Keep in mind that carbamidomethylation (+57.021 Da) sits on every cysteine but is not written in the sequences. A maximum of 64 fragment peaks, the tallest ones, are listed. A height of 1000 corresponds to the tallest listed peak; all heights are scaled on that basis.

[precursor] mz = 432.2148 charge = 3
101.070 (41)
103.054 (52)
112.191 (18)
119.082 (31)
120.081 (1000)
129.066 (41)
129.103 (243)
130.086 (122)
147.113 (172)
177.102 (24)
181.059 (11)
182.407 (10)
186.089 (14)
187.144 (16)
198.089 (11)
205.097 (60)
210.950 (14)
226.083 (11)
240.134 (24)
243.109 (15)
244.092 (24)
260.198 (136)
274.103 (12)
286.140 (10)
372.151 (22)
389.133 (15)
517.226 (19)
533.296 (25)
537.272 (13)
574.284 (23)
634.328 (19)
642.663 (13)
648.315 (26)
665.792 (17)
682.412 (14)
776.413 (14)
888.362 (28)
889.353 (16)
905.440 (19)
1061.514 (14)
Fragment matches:
101.070: internal-GA-CO
120.081: imm(F)
129.066: internal-GA
129.103: y1-H2O
130.086: y1-NH3
147.113: y1
177.102: a2
186.089: internal-AN
205.097: b2
226.083: internal-NE-H2O
243.109: internal-GAN
244.092: internal-NE
260.198: y2
274.103: internal-DTG
286.140: internal-GDI
372.151: internal-GANE
389.133: internal-DTGD
533.296: y5
574.284: y11(2+)
648.315: y6
776.413: y7
Top candidate: FGANEKDTGDIK
Reliability: 99%
Modified residues: none
Formula: C55H87N15O21
Monoisotopic mass: 1293.6201 Da
Error: +1.9 ppm
Explained intensity: 85%
From protein: Small ribosomal subunit protein uS15 (rpsO, S5ZLJ9)
Measured neutral mass: 1293.623 Da
Order not shown by the fragments: A3-E5, T8-D10

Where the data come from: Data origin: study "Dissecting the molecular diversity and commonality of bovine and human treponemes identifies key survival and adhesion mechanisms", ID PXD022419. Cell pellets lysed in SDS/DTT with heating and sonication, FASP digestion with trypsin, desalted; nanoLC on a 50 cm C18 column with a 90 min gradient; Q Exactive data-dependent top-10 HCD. The sample: organism: Treponema pedis; material: cell pellet. The protease here was trypsin. MS used: Q Exactive.